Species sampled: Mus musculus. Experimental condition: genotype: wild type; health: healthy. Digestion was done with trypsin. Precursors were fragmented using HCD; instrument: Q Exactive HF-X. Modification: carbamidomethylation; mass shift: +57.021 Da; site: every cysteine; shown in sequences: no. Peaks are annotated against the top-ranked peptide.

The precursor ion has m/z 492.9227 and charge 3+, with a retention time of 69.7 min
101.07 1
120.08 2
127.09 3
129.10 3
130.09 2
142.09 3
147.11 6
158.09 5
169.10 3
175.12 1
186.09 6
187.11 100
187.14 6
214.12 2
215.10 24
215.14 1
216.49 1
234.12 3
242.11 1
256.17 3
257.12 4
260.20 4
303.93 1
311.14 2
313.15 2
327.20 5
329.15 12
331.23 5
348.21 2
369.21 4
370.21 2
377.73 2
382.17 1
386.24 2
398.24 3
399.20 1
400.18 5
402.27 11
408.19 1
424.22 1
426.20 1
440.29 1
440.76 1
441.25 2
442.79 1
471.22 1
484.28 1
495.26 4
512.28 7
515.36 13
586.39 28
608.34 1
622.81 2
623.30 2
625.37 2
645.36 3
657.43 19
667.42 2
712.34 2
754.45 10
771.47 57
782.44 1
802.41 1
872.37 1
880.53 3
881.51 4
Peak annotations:
147.11,y1
215.14,b2
129.10,y1-H2O
130.09,y1-NH3
645.36,y6-NH3
622.81,y11-H2O++
623.30,y11-NH3++
399.20,b7-H2O++
187.14,a2
101.07,imm. Q
120.08,imm. F
Likeliest peptide: TLQFGHMSVTVEK [55%] / SVYWENTLHSLK [5%] / none of these [40%]
Apparently also in the isolation window: DVNAAIAAIK [z=2] - b2 215.10, y2 260.20, b3 329.15, y3 331.23, b4 400.18, y4 402.27, b5 471.22, y5 515.36, y6 586.39, y7 657.43, y8 771.47